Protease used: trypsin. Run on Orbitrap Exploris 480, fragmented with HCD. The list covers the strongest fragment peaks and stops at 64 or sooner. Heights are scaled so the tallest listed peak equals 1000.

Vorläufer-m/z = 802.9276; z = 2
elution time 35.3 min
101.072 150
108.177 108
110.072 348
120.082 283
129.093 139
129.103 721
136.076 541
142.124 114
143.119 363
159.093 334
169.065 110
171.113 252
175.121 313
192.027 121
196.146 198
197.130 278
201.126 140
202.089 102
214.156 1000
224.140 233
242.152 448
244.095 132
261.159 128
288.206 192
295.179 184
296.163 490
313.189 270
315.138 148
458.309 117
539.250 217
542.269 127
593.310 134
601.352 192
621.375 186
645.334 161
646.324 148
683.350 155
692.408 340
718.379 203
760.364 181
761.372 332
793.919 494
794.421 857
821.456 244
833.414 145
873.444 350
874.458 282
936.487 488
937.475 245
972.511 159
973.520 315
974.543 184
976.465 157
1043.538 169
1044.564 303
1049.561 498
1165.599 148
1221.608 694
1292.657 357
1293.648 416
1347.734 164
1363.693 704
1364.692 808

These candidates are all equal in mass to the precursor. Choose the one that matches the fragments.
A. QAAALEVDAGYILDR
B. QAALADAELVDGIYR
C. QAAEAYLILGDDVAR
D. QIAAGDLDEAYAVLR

D

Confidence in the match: high, 99%
Marked peaks: 175.121 (y1+), 288.206 (y2+), 458.309 (y4+), 621.375 (y5+), 692.408 (y6+), 821.456 (y7+), 936.487 (y8+), 1049.561 (y9+), 1221.608 (y11+), 1292.657 (y12+), 1363.693 (y13+), 242.152 (b2+), 313.189 (b3+), 224.140 (b2-H2O+), 295.179 (b3-H2O+), 296.163 (b3-NH3+), 539.250 (b6-NH3+), 101.072 (a1+), 214.156 (a2+), 793.919 (p-H2O++), 794.421 (p-NH3++), 143.119 (int(AV-CO)), 171.113 (int(AV)), 244.095 (int(AGD)), 136.076 (Y immonium), 1364.692 (y13+ iso1)
Likely co-fragmented peptide: KRVDIASDYWQAVLDSTGQPR/3 at m/z 802.42, with 645.334 (y6+), 760.364 (y7+), 873.444 (y8+), 972.511 (y9+)